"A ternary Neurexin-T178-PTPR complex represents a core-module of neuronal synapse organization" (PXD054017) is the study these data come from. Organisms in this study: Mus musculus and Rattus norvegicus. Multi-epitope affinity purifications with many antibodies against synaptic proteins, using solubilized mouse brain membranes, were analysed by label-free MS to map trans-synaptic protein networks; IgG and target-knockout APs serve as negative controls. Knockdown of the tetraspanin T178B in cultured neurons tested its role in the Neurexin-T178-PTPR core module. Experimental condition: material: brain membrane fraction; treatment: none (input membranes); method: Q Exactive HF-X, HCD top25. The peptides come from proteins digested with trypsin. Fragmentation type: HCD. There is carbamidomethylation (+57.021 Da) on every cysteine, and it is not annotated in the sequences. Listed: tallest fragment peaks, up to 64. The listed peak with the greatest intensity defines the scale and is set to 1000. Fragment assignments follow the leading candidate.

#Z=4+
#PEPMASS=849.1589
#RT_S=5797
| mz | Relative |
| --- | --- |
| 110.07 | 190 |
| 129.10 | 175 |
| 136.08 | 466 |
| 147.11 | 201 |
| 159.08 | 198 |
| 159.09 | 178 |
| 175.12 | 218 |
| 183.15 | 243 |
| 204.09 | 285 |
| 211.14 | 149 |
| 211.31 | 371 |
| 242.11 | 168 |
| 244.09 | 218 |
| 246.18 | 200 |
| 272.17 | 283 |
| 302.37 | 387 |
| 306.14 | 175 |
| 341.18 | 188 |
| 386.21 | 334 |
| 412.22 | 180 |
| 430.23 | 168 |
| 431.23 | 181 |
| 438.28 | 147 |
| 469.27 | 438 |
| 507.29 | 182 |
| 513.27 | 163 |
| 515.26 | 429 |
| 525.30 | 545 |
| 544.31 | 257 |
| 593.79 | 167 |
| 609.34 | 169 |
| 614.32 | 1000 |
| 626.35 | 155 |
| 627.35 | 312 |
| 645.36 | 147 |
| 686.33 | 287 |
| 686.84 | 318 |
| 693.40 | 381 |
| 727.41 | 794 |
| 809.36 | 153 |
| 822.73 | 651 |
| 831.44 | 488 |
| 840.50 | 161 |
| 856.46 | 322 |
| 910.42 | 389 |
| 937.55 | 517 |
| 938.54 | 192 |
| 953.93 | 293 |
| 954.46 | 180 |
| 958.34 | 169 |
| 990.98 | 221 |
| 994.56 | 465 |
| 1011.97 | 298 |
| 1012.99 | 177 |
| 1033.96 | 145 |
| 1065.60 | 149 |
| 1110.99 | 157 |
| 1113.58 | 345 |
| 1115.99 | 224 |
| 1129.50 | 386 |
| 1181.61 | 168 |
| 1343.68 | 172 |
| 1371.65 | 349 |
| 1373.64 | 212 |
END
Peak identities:
136.08	imm(Y)
159.09	imm(W)
175.12	y1
183.15	int(PL-28)
211.14	int(PL)
242.11	int(PGS)
244.09	int(NE)
272.17	y2
386.21	y3
438.28	b4
469.27	y8^2
507.29	b5-18
515.26	y4
525.30	b5
593.79	b11^2
614.32	y5
686.33	b13^2
686.84	b13^2 iso1
693.40	b7
727.41	y6
840.50	y7
856.46	b8
937.55	y8
938.54	y8 iso1
954.46	y18-18^2
994.56	y9
1011.97	y19^2
1065.60	y10
1343.68	a13
1371.65	b13
Assignment: RPAISPAYSNENAPGSWN[+0.9840]GDQDAGPLLVENPR
Probability: 0.35
Observed mass: 3392.606 Da